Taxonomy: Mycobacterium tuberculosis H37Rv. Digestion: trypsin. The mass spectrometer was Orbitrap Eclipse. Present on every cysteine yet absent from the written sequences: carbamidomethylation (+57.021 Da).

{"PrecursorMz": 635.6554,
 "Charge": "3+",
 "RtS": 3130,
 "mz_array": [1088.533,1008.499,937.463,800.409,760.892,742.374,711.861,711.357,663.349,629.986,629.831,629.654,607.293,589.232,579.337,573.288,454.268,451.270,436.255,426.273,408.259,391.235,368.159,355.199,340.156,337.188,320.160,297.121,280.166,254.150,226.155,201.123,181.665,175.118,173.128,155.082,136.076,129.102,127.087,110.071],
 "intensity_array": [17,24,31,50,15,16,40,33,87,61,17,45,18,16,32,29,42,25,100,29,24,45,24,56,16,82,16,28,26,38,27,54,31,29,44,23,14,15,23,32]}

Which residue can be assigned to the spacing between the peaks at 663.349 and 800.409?
The residue matching the gap of 137.060 is histidine (H), residue mass 137.059.

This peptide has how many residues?
17 residues.

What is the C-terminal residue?
R, arginine.

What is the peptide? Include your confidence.
QGAGAVYLHAHHPDIYR [99%]

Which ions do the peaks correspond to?
663.35	y5+
629.99	prec-NH3+++
800.41	y6+
629.65	prec-H2O+++
711.86	y11++ M+1
711.36	y11++
110.07	H immonium
937.46	y7+
573.29	y9++
175.12	y1+
297.12	b4-NH3+
451.27	y3+
1008.50	y8+
368.16	b5-NH3+
629.83	y10++
1088.53	b11-NH3+
742.37	b8-H2O+
760.89	y12++
136.08	Y immonium

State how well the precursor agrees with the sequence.
The m/z should be 635.6553 in theory, so the error is +0.1 ppm.